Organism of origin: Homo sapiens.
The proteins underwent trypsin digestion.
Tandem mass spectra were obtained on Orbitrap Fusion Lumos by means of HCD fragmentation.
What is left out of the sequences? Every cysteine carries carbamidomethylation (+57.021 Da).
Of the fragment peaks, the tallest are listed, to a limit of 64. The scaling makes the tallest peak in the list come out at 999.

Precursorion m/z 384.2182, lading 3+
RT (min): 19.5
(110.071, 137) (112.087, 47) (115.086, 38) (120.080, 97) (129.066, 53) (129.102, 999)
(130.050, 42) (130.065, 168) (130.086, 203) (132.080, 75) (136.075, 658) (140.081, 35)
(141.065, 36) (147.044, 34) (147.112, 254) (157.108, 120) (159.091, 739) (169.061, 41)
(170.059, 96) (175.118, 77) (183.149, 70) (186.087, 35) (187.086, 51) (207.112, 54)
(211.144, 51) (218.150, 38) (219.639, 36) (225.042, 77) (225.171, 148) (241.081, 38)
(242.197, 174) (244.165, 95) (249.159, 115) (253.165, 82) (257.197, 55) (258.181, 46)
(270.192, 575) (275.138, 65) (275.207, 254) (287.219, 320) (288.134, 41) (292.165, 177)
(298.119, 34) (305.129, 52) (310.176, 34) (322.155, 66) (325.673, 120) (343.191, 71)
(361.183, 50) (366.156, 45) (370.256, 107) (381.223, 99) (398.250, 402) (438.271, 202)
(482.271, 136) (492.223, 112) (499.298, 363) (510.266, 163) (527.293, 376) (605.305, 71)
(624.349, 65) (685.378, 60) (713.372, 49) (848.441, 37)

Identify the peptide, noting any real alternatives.
RLQEWYKK
Match confidence: 0.99
Alternative assignments: none close

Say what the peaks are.
* 129.102 = y1-H2O
* 159.091 = Imm-W
* 136.075 = Imm-Y
* 270.192 = b2
* 398.250 = b3
* 527.293 = b4
* 499.298 = a4
* 275.207 = y2
* 147.112 = y1
* 130.086 = y1-NH3
* 438.271 = y3
* 292.165 = internal YK
* 242.197 = a2
* 510.266 = b4-NH3
* 370.256 = a3
* 381.223 = b3-NH3
* 253.165 = b2-NH3
* 624.349 = y4
* 685.378 = a5
* 257.197 = y2-H2O
* 713.372 = b5
* 112.087 = Imm-R-NH3
* 258.181 = y2-NH3
* 219.639 = y3++

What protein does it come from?
Histone acetyltransferase p300 (EP300, Q09472), residues 1462 to 1469 (other genes whose proteins hold it: 1).